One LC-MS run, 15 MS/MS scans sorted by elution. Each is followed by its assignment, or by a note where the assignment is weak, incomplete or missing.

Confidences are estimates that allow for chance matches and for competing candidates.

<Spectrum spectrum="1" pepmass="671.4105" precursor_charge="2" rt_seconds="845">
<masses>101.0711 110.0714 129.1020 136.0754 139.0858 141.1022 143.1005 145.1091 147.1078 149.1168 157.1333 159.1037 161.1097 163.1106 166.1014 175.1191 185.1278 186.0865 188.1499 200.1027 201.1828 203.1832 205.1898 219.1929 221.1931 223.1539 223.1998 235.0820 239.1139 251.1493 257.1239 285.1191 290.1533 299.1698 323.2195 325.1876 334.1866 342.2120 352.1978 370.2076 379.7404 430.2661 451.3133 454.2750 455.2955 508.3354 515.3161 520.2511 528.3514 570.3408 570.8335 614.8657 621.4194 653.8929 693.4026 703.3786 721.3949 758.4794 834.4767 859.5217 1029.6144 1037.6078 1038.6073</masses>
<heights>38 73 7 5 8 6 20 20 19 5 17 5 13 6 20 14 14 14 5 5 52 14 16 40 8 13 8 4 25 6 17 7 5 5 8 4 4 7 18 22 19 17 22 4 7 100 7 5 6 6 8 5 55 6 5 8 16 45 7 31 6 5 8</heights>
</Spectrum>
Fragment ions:
mz,ion
101.07,immonium Q
110.07,immonium H
157.13,a2
185.13,b2
186.09,internal QG
200.10,internal AQ
223.15,internal HL-CO
239.11,internal TH
251.15,internal HL
257.12,internal AQG
299.17,internal QGL
342.21,a4
352.20,b4-H2O
370.21,b4
430.27,y5++
451.31,y1
508.34,y2
515.32,y7++
570.34,y8-H2O++
570.83,y8-NH3++
614.87,y9++
621.42,y3
693.40,a7
703.38,b7-H2O
721.39,b7
758.48,y4
834.48,b8
859.52,y5
Candidate: LAQGLTHLGK[+304.2054]
Reliability: confident, 99%
Mods: an iTRAQ 8-plex tag on K10
Monoisotopic mass: 1340.8083 Da
Mass error: -1.4 ppm
Bonds covered: 9 of 9
Stretches of unproven order: none

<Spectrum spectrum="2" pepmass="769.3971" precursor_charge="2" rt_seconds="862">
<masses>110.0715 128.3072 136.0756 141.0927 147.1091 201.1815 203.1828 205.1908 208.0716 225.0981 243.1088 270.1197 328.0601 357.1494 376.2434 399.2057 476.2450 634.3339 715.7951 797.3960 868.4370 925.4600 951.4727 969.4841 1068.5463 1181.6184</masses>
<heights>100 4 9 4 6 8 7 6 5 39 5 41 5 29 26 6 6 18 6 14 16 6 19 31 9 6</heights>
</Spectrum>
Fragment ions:
mz,ion
110.07,immonium H
136.08,immonium Y
270.12,y2
357.15,y3
376.24,b1
634.33,b4
797.40,b5
868.44,b6
951.47,b7-H2O
969.48,b7
1068.55,b8
1181.62,b9
Candidate: [+304.2054]-ASGNYATVISHN
Reliability: confident, 99%
Mods: an iTRAQ 8-plex tag on the N-terminus
Monoisotopic mass: 1536.7839 Da
Mass error: -2.8 ppm
Bonds covered: 8 of 11
Stretches of unproven order: S2-N4, H11-N12

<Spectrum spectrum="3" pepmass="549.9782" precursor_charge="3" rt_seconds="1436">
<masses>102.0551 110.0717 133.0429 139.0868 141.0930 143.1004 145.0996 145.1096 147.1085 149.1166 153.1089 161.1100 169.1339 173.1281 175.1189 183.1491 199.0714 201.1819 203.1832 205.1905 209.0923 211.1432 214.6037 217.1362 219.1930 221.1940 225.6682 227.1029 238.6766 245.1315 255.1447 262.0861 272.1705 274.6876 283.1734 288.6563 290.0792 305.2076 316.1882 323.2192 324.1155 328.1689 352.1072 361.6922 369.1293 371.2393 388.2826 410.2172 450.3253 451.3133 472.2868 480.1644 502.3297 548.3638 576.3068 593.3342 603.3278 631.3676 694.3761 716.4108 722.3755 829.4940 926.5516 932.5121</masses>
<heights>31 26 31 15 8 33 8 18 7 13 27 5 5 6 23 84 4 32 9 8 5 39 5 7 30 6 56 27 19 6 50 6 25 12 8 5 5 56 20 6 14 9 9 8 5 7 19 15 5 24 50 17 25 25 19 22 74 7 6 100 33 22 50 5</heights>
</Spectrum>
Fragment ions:
mz,ion
102.06,immonium E
133.04,immonium C(cam)
175.12,y1
255.14,y2-NH3
272.17,y2
288.66,b2-NH3++
361.69,b3++
371.24,y3
410.22,b4++
472.29,y4
576.31,b2-NH3
593.33,b2
603.33,y5
694.38,a3
716.41,y6
722.38,b3
829.49,y7
926.55,y8
932.51,b5
Candidate: K[+304.2054]C[+57.0215]EPIIMTVPR
Reliability: fairly confident, 90%
Alternatives: [+304.2054]-KC[+57.0215]EPIIMTVPR [doubtful, 5%]
The peaks do not settle the modification site.
Mods: an iTRAQ 8-plex tag on K1 and carbamidomethylation on C2
Monoisotopic mass: 1646.9155 Da
Mass error: -1.6 ppm
Bonds covered: 9 of 10
Stretches of unproven order: K1-C2

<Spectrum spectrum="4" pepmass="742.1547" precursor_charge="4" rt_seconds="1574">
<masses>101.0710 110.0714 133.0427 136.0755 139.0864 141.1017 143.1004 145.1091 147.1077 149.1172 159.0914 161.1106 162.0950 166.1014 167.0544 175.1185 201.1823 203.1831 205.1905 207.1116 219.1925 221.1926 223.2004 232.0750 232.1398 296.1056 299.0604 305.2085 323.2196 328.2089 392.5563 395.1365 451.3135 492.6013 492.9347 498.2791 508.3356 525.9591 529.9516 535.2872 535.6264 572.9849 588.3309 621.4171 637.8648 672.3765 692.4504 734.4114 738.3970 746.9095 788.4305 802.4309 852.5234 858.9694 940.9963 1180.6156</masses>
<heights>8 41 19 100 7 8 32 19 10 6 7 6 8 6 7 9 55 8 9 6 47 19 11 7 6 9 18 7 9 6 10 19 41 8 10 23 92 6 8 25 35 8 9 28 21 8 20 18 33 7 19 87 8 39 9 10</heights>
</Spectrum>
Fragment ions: nothing assigned
Candidate: no peptide assigned

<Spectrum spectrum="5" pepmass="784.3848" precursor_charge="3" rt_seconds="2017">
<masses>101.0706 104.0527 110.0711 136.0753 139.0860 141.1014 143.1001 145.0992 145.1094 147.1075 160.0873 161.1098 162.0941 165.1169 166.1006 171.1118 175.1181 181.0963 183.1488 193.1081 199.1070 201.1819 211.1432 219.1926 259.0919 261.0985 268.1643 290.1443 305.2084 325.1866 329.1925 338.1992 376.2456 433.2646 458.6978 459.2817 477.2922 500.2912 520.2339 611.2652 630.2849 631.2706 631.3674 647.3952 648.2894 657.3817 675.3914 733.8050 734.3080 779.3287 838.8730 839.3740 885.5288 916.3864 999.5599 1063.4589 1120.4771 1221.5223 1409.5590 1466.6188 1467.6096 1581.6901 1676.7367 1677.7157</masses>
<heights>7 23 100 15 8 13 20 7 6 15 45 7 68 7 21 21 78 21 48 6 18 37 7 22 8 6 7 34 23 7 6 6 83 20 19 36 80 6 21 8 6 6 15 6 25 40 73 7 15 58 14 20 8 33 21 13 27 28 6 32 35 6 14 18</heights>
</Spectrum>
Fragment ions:
mz,ion
101.07,immonium Q
104.05,immonium M
110.07,immonium H
171.11,internal LG
175.12,y1
181.10,internal TP-H2O
183.15,internal PL-CO
199.11,internal TP
211.14,internal PL
268.16,internal PLG
290.14,y2
305.21,tag ion
325.19,internal PLGG
376.25,b1
458.70,y7++
459.28,b2-H2O
477.29,b2
520.23,y4
611.27,y10++
630.28,y5-H2O
647.40,a4
648.29,y5
657.38,b4-H2O
675.39,b4
733.81,y13++
779.33,y6
838.87,y15++
839.37,y15++ isotope
885.53,b6
916.39,y7
999.56,b8
1063.46,y8
1120.48,y9
1221.52,y10
1676.74,y15
Candidate: [+304.2054]-ATPTPLGGMTGFHMQTEDR
Reliability: confident, 99%
Mods: an iTRAQ 8-plex tag on the N-terminus
Monoisotopic mass: 2350.1353 Da
Mass error: -1.1 ppm
Bonds covered: 14 of 18
Stretches of unproven order: P3-T4, P5-L6, T16-E17

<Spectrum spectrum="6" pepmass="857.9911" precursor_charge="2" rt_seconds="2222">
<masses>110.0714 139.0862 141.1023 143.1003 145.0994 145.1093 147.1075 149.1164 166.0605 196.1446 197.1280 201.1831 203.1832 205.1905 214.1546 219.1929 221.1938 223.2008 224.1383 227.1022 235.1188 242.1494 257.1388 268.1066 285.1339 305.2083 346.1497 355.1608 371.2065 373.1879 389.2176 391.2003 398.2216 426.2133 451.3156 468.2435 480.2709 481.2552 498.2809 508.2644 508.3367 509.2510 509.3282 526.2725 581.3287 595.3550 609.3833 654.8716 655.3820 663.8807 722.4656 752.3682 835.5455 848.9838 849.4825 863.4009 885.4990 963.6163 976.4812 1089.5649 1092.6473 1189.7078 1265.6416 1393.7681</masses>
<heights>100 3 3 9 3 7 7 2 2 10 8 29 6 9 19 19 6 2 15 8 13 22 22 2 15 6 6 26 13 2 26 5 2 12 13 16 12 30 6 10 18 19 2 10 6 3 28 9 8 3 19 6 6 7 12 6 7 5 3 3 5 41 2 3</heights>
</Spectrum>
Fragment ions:
mz,ion
110.07,immonium H
214.15,a2
224.14,b2-H2O
227.10,internal PE
235.12,internal HP
242.15,b2
257.14,internal FH-CO
285.13,internal FH
305.21,tag ion
355.16,internal PEQ
371.21,b3-H2O
389.22,b3
451.32,y1
468.24,internal PEQL
498.28,a4
508.26,b4-H2O
508.34,y2
509.25,b4-NH3
526.27,b4
581.33,internal PEQLI
595.36,y8++
609.38,y3
654.87,y9-H2O++
655.38,y9-NH3++
663.88,y9++
722.47,y4
752.37,b6
835.55,y5
848.98,prec-H2O++
849.48,prec-NH3++
863.40,b7-NH3
963.62,y6
976.48,b8-NH3
1089.56,b9-NH3
1092.65,y7
1189.71,y8
Candidate: QLFHPEQLITGK[+304.2054]
Reliability: fairly confident, 90%
Alternatives: QIFHPEQLITGK[+304.2054] [doubtful, 10%]
The I/L forms fit the peaks equally well.
Mods: an iTRAQ 8-plex tag on K12
Monoisotopic mass: 1713.9721 Da
Mass error: -2.6 ppm
Bonds covered: 10 of 11
Stretches of unproven order: Q1-L2

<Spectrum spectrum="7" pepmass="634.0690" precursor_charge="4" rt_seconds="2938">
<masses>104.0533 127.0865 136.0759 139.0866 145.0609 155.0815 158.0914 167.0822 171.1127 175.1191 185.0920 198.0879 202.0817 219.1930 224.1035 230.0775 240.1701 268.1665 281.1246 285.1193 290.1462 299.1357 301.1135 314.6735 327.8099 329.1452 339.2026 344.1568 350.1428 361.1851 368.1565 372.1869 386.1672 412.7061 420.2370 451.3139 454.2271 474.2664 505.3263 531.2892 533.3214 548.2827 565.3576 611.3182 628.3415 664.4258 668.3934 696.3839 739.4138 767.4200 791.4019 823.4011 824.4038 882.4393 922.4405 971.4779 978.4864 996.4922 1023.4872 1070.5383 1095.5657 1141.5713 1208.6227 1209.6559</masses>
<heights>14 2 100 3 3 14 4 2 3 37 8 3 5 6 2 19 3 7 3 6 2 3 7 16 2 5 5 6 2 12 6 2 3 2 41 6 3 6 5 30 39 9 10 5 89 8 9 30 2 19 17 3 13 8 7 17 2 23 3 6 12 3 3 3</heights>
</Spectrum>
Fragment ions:
mz,ion
104.05,immonium M
127.09,internal PG-CO
136.08,immonium Y
145.06,internal SG
155.08,internal PG
158.09,y1-NH3
171.11,internal GI
175.12,y1
202.08,internal SGG
230.08,internal N[+0.9840]N
268.17,internal PGI
290.15,y2
301.11,internal AN[+0.9840]N
314.67,y6++
329.15,internal N[+0.9840]NV
339.20,internal PGIA
344.16,y3-NH3
361.19,y3
420.24,b1
454.23,internal PGIAD
474.27,y4
505.33,a2
531.29,y5
533.32,b2
611.32,y6-NH3
628.34,y6
668.39,a3
696.38,b3
767.42,b4
791.40,y7
882.44,b5
922.44,y8
978.49,b6-H2O
996.49,b6
1023.49,y9
1095.57,b7
1208.62,b8
Candidate: [+304.2054]-DLYAN[+0.9840]NVLSGGTTMYPGIADR
Reliability: fairly confident, 90%
Alternatives: [+304.2054]-DLYANN[+0.9840]VLSGGTTMYPGIADR [doubtful, 10%]
The peaks do not settle the modification site.
Mods: an iTRAQ 8-plex tag on the N-terminus and deamidation on N5
Monoisotopic mass: 2532.2473 Da
Mass error: -0.2 ppm
Bonds covered: 17 of 20
Stretches of unproven order: S9-T12

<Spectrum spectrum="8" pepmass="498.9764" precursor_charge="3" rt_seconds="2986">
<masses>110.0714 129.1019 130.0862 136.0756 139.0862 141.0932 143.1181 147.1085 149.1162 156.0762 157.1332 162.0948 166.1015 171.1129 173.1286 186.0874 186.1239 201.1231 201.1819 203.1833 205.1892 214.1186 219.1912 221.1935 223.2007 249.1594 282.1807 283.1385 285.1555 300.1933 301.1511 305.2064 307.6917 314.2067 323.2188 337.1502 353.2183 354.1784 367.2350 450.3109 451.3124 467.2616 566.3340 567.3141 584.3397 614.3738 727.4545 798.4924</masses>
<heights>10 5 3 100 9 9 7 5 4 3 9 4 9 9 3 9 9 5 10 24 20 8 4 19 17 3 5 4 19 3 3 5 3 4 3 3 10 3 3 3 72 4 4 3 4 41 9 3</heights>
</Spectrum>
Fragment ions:
mz,ion
136.08,immonium Y
143.12,a2
171.11,b2
173.13,internal SL-CO
186.09,internal AN
201.12,internal SL
214.12,internal NV
285.16,b3
307.69,y2++
314.21,internal SLL
451.31,y1
566.33,b6-H2O
567.31,b6-NH3
584.34,b6
614.37,y2
727.45,y3
798.49,y4
Candidate: VANVSLLALYK[+304.2054]
Reliability: confident, 99%
Mods: an iTRAQ 8-plex tag on K11
Monoisotopic mass: 1493.9124 Da
Mass error: -3.4 ppm
Bonds covered: 7 of 10
Stretches of unproven order: V1-A2, V4-L6

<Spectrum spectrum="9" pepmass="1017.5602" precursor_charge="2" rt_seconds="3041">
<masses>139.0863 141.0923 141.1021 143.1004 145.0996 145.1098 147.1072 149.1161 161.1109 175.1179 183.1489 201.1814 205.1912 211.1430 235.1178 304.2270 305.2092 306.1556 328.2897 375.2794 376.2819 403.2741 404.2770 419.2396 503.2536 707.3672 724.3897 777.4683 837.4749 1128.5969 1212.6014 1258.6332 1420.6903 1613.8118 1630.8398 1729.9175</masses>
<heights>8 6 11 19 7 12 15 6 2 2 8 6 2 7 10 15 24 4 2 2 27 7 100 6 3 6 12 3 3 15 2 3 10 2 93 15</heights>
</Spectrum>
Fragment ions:
mz,ion
175.12,y1
183.15,internal PI-CO
211.14,internal PI
235.12,internal PH
305.21,tag ion
306.16,y2
376.28,a1
404.28,b1
419.24,y3
707.37,y6-NH3
724.39,y6
777.47,b4
837.47,y7
1128.60,y10
1420.69,y12
1613.81,y14-NH3
1630.84,y14
Candidate: [+304.2054]-VPIYEGYALPHAIMR
Reliability: confident, 99%
Mods: an iTRAQ 8-plex tag on the N-terminus
Monoisotopic mass: 2033.1075 Da
Mass error: -0.8 ppm
Bonds covered: 9 of 14
Stretches of unproven order: P2-I3, G6-A8, P10-A12

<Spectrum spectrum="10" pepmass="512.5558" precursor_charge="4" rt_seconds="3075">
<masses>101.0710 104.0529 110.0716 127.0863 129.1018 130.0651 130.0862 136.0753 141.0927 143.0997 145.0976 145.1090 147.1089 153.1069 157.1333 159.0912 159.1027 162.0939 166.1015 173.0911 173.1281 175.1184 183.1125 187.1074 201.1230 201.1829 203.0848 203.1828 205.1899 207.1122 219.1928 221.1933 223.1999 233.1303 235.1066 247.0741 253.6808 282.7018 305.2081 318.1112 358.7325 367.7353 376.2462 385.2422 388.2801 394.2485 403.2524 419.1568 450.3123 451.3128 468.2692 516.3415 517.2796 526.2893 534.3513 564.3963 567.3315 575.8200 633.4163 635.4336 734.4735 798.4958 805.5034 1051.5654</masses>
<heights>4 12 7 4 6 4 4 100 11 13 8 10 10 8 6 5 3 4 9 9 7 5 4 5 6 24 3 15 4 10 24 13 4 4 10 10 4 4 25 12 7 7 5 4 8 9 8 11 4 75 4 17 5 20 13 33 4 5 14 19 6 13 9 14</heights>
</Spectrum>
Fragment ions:
mz,ion
104.05,immonium M
136.08,immonium Y
173.09,internal TA
173.13,internal TV-CO
183.11,internal TV-H2O
201.12,internal TV
203.08,internal AM
207.11,internal YA-CO
235.11,internal YA
247.07,internal MD
282.70,y2++
305.21,tag ion
318.11,internal AMD
358.73,b4-H2O++
367.74,b4++
394.25,b5-H2O++
403.25,b5++
419.16,internal TAMD
451.31,y1
516.34,b2-H2O
517.28,b7-H2O++
526.29,b7++
534.35,b2
564.40,y2
575.82,b8++
633.42,b3
635.43,y3
798.50,y4
805.50,b5
1051.57,b7
Candidate: K[+304.2054]TVTAMDVVYALK[+304.2054]
Reliability: fairly confident, 95%
Mods: an iTRAQ 8-plex tag on K1 and an iTRAQ 8-plex tag on K13
Monoisotopic mass: 2046.2009 Da
Mass error: -3.3 ppm
Bonds covered: 10 of 12
Stretches of unproven order: K1-T2, M6-D7

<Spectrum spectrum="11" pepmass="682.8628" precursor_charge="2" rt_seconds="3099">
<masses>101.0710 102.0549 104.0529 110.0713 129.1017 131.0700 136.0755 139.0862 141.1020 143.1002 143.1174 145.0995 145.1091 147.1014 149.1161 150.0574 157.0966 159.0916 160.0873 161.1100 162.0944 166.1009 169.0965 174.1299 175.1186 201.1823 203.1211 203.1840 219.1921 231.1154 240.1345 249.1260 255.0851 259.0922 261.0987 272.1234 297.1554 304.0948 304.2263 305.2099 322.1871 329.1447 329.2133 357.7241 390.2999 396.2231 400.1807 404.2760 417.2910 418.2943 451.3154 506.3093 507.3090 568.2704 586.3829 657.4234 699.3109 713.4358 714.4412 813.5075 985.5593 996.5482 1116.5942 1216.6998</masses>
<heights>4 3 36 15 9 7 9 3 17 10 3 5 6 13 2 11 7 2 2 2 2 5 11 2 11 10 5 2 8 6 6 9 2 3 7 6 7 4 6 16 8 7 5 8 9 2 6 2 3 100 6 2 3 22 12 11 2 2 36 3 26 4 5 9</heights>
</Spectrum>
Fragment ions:
mz,ion
104.05,immonium M
129.10,internal GV-CO
141.10,internal PA-CO
150.06,y1
157.10,internal GV
169.10,internal PA
231.12,y2-H2O
240.13,internal PAA
249.13,y2
272.12,internal VGD
297.16,internal PAAG
304.09,internal GDM
305.21,tag ion
329.14,internal GVGD
390.30,a1
396.22,internal PAAGV
418.29,b1
586.38,b3
657.42,b4
714.44,b5
813.51,b6
985.56,b8
1116.59,b9
Candidate: [+304.2054]-LPAAGVGDMVM
Reliability: confident, 99%
Mods: an iTRAQ 8-plex tag on the N-terminus
Monoisotopic mass: 1363.7146 Da
Mass error: -2.6 ppm
Bonds covered: 8 of 10
Stretches of unproven order: P2-A3, G7-D8

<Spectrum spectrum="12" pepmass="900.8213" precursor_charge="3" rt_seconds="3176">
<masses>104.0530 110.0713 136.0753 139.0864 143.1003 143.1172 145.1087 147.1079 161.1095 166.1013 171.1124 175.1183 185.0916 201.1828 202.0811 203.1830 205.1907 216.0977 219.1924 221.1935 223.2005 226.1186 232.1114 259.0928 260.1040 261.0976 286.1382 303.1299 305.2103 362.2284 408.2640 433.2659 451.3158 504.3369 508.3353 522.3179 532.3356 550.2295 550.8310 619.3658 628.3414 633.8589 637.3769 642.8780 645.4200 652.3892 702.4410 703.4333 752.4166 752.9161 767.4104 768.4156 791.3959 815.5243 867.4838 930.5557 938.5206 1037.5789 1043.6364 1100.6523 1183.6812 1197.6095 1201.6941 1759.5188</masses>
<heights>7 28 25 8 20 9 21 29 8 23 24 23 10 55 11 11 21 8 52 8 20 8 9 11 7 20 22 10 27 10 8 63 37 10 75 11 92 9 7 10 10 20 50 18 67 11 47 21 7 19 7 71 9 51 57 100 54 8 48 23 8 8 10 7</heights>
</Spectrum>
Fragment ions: nothing assigned
Candidate: no peptide assigned

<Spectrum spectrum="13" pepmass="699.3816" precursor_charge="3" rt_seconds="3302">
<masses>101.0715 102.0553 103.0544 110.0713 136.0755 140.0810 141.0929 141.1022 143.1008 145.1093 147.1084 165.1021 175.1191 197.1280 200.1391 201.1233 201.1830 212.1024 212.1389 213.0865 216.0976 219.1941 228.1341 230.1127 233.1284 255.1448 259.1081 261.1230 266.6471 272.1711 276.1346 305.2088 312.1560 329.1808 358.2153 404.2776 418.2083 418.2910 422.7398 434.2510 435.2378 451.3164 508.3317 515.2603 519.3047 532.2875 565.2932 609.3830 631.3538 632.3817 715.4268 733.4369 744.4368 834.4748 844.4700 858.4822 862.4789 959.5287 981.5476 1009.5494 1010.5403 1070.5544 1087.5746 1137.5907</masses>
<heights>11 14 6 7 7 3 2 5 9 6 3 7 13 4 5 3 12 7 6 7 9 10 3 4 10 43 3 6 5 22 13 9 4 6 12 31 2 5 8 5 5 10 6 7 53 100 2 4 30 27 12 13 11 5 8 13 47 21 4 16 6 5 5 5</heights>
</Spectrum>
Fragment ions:
mz,ion
101.07,immonium Q
102.06,immonium E
136.08,immonium Y
175.12,y1
197.13,internal VP
200.14,internal NL-CO
212.10,internal QT-H2O
216.10,internal TN
228.13,internal NL
230.11,internal QT
233.13,internal PY-CO
255.14,y2-NH3
261.12,internal PY
266.65,y4++
272.17,y2
276.13,internal FQ
305.21,tag ion
329.18,internal TNL
404.28,b1
418.21,y3-NH3
435.24,y3
515.26,y4-NH3
519.30,b2
532.29,y4
631.35,y5
632.38,b3
715.43,b4-H2O
733.44,b4
744.44,y6
844.47,b5-H2O
858.48,y7
862.48,b5
959.53,y8
981.55,a6
1009.55,b6
1070.55,y9-NH3
1087.57,y9
1137.59,b7
Candidate: [+304.2054]-VDLTEFQTNLVPYPR
Reliability: confident, 99%
Mods: an iTRAQ 8-plex tag on the N-terminus
Monoisotopic mass: 2095.1257 Da
Mass error: -1.3 ppm
Bonds covered: 14 of 14
Stretches of unproven order: none

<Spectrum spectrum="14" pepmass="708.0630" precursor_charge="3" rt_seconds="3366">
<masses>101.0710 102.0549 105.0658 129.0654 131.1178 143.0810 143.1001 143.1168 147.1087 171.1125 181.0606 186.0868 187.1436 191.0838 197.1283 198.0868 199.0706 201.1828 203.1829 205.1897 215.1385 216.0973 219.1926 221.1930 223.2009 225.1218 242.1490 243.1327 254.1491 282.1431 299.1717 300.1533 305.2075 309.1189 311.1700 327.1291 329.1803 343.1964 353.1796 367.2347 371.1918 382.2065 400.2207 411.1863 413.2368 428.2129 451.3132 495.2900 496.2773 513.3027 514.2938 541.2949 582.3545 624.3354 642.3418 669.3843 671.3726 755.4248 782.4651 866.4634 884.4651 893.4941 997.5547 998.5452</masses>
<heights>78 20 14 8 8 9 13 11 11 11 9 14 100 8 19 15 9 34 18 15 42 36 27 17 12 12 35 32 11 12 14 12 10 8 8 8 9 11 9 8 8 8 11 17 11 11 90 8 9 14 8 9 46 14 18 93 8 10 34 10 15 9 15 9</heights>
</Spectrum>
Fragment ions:
mz,ion
101.07,immonium Q
102.05,immonium E
143.12,internal GL-CO
171.11,internal GL
186.09,internal QG
187.14,a2
197.13,b2-H2O
198.09,internal QS-H2O
215.14,b2
216.10,internal QS
225.12,internal LE-H2O
242.15,internal LQ
243.13,internal LE
282.14,internal GLE-H2O
299.17,internal LQG
300.15,internal GLE
311.17,internal LQS-H2O
329.18,internal LQS
343.20,b3
353.18,internal ELQ-H2O
371.19,internal ELQ
382.21,b4-H2O
400.22,b4
413.24,internal GLEI
428.21,internal QGLE
451.31,y1
495.29,b5-H2O
496.28,b5-NH3
513.30,b5
582.35,y2
624.34,b6-H2O
642.34,b6
669.38,y3
755.42,b7
782.47,y4
866.46,b8-H2O
884.47,b8
893.49,y5-NH3
997.55,b9
Candidate: TLQGLEIELQSQLSMK[+304.2054]
Reliability: fairly confident, 95%
Mods: an iTRAQ 8-plex tag on K16
Monoisotopic mass: 2121.1658 Da
Mass error: +0.6 ppm
Bonds covered: 12 of 15
Stretches of unproven order: T1-L2, Q10-Q12

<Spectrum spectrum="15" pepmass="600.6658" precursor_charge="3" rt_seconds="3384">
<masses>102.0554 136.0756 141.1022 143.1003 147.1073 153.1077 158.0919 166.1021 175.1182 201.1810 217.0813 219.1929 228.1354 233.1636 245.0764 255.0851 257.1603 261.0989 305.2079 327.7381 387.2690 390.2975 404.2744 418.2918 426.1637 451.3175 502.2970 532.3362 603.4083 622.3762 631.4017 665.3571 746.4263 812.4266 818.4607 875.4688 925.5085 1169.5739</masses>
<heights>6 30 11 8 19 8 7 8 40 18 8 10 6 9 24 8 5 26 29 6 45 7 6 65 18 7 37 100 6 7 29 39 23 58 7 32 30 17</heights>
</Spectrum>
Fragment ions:
mz,ion
102.06,immonium E
136.08,immonium Y
158.09,y1-NH3
175.12,y1
217.08,internal N[+0.9840]E-CO
245.08,internal N[+0.9840]E
257.16,y2-NH3
305.21,tag ion
387.27,y3
390.30,a1
418.29,b1
426.16,internal FYD
502.30,y4
532.34,b2
603.41,a3
631.40,b3
665.36,y5
746.43,b4
812.43,y6
875.47,b5
925.51,y7
1169.57,y9
Candidate: [+304.2054]-INVN[+0.9840]EIFYDLVR
Reliability: confident, 99%
Mods: an iTRAQ 8-plex tag on the N-terminus and deamidation on N4
Monoisotopic mass: 1798.9772 Da
Mass error: -0.9 ppm
Bonds covered: 10 of 11
Stretches of unproven order: L10-V11

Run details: Peptides were produced with trypsin as the protease. The instrument was Q Exactive.